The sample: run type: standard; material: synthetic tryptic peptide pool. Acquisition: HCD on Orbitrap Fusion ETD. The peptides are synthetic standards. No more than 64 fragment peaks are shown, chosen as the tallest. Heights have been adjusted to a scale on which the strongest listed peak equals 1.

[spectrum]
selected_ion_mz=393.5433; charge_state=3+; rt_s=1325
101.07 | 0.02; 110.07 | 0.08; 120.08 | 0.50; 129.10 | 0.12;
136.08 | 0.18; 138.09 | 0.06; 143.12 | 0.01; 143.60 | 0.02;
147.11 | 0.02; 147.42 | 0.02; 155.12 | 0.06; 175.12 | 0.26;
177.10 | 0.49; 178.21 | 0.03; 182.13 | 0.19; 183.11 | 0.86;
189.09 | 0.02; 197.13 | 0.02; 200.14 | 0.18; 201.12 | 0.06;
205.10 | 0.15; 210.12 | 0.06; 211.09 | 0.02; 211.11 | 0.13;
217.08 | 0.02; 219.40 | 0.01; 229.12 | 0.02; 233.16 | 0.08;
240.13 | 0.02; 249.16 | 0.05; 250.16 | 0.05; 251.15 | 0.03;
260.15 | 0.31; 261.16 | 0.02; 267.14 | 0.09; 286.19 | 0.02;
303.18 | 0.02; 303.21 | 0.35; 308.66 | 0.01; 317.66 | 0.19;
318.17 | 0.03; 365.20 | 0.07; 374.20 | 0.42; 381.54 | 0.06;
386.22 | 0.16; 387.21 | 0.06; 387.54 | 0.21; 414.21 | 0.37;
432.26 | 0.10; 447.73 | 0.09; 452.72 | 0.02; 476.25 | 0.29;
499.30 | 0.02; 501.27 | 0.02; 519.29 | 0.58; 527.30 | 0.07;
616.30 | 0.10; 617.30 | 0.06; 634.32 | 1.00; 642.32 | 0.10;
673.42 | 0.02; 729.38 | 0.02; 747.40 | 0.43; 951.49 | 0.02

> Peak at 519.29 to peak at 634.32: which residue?
The match is aspartate (D): gap 115.03, residue mass 115.03.

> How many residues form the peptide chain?
10 residues long.

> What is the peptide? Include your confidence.
1. QVGFIDSEKR (99%)

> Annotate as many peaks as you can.
101.07 = a1+; 120.08 = immonium F; 143.60 = y2-NH3++; 175.12 = y1+; 177.10 = GF-CO internal; 189.09 = SE-CO internal; 200.14 = a2+; 201.12 = ID-CO internal; 205.10 = GF internal; 210.12 = b2-H2O+; 211.11 = b2-NH3+; 217.08 = SE internal; 229.12 = ID internal; 233.16 = FI-CO internal; 260.15 = y4++; 261.16 = FI internal; 267.14 = b3-H2O+; 286.19 = y2-NH3+; 303.21 = y2+; 308.66 = y5-H2O++; 317.66 = y5++; 365.20 = y6-H2O++; 374.20 = y6++; 387.54 = parent-H2O+++; 414.21 = b4-H2O+; 432.26 = y3+; 447.73 = y7++; 476.25 = y8++; 501.27 = y4-H2O+; 519.29 = y4+; 527.30 = b5-H2O+; 616.30 = y5-H2O+; 617.30 = y5-H2O+ isotope; 634.32 = y5+; 642.32 = b6-H2O+; 747.40 = y6+; 951.49 = y8+